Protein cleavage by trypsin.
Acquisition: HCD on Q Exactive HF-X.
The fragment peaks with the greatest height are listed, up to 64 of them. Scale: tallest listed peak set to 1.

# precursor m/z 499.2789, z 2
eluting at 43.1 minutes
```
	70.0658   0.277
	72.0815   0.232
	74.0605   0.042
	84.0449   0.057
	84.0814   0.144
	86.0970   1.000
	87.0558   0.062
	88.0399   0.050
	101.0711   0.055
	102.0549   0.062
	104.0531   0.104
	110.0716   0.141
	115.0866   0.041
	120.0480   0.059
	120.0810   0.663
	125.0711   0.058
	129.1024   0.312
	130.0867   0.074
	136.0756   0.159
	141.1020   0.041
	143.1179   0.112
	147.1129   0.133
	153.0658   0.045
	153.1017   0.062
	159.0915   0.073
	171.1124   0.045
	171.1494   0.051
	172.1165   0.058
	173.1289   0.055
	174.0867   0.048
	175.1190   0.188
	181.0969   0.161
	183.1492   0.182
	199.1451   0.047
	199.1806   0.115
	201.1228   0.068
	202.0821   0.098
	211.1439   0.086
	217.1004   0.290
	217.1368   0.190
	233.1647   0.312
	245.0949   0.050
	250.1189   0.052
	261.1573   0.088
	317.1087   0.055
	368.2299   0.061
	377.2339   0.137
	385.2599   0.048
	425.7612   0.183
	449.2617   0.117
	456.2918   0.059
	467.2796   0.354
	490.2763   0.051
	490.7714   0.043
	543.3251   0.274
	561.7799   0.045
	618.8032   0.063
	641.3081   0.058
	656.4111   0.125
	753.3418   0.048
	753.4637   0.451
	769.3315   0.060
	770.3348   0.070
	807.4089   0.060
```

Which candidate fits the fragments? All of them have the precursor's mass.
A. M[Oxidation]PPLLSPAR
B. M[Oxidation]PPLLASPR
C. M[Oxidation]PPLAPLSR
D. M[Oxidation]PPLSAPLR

(D)
b and y ion matches: 7 for A, 7 for B, 7 for C and 9 for D.

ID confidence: high, 99%
Annotated peaks: 70.0658 -> imm P | 86.0970 -> imm L/I | 104.0531 -> imm M | 120.0480 -> a1 | 175.1190 -> y1 | 181.0969 -> b2-64 | 217.1004 -> a2 | 245.0949 -> b2 | 368.2299 -> y3-17 | 377.2339 -> y7(2+) | 385.2599 -> y3 | 425.7612 -> y8(2+) | 456.2918 -> y4 | 467.2796 -> precursor-64(2+) | 490.2763 -> precursor-18(2+) | 490.7714 -> precursor-17(2+) | 543.3251 -> y5 | 656.4111 -> y6 | 753.4637 -> y7